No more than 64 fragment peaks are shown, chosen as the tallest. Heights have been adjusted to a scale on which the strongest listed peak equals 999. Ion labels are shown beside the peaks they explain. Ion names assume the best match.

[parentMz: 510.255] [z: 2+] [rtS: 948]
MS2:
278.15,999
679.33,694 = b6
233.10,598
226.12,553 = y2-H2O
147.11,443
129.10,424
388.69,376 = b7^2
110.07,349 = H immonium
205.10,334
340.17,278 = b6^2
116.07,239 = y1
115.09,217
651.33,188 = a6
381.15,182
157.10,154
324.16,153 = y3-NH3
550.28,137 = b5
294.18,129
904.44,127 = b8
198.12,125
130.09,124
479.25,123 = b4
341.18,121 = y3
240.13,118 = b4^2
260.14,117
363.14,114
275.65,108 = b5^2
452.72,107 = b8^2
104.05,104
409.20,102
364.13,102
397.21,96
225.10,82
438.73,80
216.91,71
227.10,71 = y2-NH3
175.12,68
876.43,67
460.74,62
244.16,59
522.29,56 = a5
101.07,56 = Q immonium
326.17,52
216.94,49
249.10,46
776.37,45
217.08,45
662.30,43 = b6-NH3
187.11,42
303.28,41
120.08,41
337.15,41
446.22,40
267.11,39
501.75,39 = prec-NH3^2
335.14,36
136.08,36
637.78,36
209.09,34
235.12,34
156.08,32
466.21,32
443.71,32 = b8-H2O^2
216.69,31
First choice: RQGHAEPQP
Probability correct: 0.99
Modifications: none
Chemical formula: C42H66N16O14
Monoisotopic mass: 1018.4944 Da
Matched intensity: 41%
Bonds covered: 5 of 8
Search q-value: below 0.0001
Protein match: Cytosolic acyl coenzyme A thioester hydrolase (ACOT7, O00154)
Position in protein: 372-380
Taxon: Homo sapiens
Neutral mass: 1018.495 Da
Residues the ladder does not order: R1-H4

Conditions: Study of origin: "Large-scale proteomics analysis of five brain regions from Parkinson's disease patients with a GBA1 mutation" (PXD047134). Species of origin: Homo sapiens. Recorded for this sample: material: brain tissue; clinical group: idiopathic Parkinson's disease. Peptides were generated by digestion with trypsin. Recorded with HCD fragmentation (instrument: Q Exactive HF).